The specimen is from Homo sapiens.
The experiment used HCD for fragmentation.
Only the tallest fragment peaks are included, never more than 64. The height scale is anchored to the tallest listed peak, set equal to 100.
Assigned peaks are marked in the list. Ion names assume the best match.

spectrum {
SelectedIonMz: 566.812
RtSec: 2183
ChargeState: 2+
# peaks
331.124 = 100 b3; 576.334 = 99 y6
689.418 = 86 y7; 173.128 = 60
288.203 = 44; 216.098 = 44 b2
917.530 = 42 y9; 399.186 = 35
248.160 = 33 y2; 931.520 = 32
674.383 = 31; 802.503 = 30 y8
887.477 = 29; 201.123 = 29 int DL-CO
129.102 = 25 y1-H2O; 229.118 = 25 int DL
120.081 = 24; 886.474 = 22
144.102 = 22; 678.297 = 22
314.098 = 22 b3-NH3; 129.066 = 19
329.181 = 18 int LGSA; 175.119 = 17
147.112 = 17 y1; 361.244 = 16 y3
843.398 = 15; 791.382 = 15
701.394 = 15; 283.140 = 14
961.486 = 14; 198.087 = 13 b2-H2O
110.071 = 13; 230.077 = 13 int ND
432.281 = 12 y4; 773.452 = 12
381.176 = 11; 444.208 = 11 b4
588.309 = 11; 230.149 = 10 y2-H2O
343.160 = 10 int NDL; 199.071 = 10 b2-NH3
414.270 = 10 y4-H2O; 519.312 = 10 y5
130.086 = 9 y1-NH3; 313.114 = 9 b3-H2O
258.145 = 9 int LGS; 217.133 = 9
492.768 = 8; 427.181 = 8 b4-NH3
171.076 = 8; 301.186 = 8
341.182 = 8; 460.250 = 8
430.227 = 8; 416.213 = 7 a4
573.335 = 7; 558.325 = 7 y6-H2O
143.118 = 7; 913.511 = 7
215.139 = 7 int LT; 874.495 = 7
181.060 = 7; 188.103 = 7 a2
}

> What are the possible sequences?
* TNDLLGSALTK, almost certain

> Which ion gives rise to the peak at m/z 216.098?
m/z 216.098 represents b2, namely the first 2 residues (TN), charge 1+.